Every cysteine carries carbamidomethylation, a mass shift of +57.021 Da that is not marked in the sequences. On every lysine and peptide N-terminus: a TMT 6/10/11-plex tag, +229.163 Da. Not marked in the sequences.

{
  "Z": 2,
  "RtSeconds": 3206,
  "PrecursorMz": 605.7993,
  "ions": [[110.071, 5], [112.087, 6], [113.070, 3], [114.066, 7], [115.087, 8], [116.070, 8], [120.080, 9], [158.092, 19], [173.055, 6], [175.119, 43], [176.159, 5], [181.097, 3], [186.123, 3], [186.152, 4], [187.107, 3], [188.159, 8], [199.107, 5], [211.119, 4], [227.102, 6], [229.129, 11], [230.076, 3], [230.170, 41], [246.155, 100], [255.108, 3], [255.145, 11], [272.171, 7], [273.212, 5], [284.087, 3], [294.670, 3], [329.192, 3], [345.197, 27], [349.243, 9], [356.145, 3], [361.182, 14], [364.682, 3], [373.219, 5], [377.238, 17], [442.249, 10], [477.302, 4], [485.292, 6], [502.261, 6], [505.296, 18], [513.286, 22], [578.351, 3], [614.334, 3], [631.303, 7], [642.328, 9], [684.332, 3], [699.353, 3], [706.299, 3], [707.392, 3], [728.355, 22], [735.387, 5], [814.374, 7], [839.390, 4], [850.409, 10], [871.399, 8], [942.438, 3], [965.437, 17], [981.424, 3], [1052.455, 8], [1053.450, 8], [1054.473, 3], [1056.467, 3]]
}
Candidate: FQTEDDAR
Probability: 0.99
Formula: C48[13C]4H80N13[15N]O19
Precursor error: +1.0 ppm
Share of listed intensity explained: 54%
Taxon: Homo sapiens
Measured neutral mass: 1209.584 Da
Order not shown by the fragments: T3-E4
Labelled peaks: 112.09 is immonium R-17, 120.08 is immonium F, 158.09 is y1-17, 175.12 is y1, 229.13 is y2-17, 230.17 is cleaved tag, 246.16 is y2, 349.24 is a1, 361.18 is y3, 377.24 is b1, 477.30 is a2, 505.30 is b2, 578.35 is a3, 706.30 is y6, 707.39 is a4, 735.39 is b4, 850.41 is b5, 965.44 is b6

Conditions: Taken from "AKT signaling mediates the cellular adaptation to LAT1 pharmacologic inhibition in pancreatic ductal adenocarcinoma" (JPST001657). The sample was sourced from Homo sapiens. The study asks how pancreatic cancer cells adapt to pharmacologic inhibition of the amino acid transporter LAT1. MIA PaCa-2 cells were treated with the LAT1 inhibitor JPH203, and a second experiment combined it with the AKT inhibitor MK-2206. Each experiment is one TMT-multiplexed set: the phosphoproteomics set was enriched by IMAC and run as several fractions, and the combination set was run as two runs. Recorded for this sample: strain: MIA PaCa-2; material: cells. Protease for the digest: trypsin. The instrument was Q Exactive.